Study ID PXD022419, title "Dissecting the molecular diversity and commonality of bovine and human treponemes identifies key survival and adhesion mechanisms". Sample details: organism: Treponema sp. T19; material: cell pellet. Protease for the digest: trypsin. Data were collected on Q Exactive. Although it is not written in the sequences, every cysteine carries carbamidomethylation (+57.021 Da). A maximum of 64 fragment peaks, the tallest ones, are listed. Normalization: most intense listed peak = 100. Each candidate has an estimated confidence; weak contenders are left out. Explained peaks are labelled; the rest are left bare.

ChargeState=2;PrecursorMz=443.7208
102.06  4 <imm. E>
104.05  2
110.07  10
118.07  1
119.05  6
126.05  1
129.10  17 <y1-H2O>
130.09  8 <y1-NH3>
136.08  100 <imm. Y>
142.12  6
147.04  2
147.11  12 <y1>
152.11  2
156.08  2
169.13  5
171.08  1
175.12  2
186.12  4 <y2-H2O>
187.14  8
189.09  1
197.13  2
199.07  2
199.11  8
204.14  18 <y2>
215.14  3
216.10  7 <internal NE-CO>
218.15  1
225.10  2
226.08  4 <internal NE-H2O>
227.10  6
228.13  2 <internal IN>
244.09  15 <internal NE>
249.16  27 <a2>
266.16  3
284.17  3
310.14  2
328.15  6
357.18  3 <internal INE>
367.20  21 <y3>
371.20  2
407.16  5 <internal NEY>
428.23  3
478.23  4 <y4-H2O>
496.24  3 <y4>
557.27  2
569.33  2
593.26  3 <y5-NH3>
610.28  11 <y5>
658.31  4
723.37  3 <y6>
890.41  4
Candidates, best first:
1. YINEYGK - secure
Calculated monoisotopic mass: 885.4232 Da
Explained intensity: 72%
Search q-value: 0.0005
Neutral mass: 885.427 Da